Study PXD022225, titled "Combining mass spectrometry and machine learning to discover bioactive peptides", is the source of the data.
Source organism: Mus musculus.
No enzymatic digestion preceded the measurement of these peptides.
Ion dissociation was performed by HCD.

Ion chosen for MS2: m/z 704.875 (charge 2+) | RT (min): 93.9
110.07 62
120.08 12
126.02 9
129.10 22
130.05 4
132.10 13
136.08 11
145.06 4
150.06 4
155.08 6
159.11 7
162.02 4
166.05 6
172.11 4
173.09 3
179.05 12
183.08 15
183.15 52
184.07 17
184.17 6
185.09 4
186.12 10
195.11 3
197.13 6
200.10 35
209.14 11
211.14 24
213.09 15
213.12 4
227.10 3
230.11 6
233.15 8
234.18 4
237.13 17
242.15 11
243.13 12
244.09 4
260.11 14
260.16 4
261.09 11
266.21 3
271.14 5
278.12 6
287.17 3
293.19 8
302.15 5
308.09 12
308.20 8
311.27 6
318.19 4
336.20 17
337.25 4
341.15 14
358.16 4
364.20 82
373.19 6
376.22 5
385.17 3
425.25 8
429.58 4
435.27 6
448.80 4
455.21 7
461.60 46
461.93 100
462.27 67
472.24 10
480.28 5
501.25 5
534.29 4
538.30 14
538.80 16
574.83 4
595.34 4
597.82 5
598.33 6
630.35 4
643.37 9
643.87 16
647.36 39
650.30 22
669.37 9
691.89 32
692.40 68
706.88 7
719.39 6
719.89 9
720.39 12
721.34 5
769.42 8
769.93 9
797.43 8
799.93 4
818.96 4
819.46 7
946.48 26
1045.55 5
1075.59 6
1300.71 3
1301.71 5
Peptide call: (ac)-ALHVPKAPGFAQM [99%]
Chemical formula: C65H101N17O16S; Bond coverage: 6 of 12; Stretches of unproven order: A1-H3, P5-K6, P8-A11
Matched peaks: 110.07: imm H, 120.08: imm F, 150.06: y1, 260.11: y2-H2O, 261.09: y2-NH3, 278.12: y2, 336.20: a3, 364.20: b3, 630.35: b12^2, 650.30: y6, 721.34: y7, 946.48: y9, 1045.55: y10